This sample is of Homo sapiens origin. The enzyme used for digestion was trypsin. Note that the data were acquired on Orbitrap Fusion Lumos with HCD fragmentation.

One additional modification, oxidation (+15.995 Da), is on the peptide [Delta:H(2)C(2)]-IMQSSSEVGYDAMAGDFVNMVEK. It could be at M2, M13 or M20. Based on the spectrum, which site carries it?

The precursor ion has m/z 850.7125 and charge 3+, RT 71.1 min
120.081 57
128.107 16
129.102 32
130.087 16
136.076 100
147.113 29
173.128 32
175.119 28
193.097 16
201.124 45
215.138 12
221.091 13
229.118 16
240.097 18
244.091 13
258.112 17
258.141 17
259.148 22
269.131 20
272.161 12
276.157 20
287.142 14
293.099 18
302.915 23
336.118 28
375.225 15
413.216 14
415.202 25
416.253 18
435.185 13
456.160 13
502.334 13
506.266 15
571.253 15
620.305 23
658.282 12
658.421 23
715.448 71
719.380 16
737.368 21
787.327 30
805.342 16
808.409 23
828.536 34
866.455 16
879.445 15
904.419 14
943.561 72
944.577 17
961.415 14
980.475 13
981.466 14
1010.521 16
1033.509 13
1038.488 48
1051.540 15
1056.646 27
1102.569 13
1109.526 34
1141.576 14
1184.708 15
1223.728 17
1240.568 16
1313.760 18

The modification is assigned to M2: [Delta:H(2)C(2)]-IM[Oxidation]QSSSEVGYDAMAGDFVNMVEK. Judged by b3 at 415.202, b7 at 805.342 and y11 at 1240.568, the fit is to M2 and not to M13. Checked against b3 at 415.202, y9 at 1038.488 and y10 at 1109.526: M2 fits, no fit for M20.

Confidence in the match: probable, 85%
Annotated peaks:
y1 147.113
y2 276.157
y3 375.225
y4 506.266
y5 620.305
y6 719.380
y7 866.455
y8 981.466
y9 1038.488
y10 1109.526
y11 1240.568
b2 287.142
b3 415.202
b7 805.342
b8 904.419
b9 961.415
y1-H2O 129.102
y1-NH3 130.087
y2-H2O 258.141
b2-H2O 269.131
b5-H2O 571.253
b6-H2O 658.282
b7-H2O 787.327
a2 259.148
internal GY-CO 193.097
internal EV-CO 201.124
internal GY 221.091
internal EV 229.118
internal AGD 244.091
internal GYD 336.118
internal VGYD 435.185
F immonium 120.081
Y immonium 136.076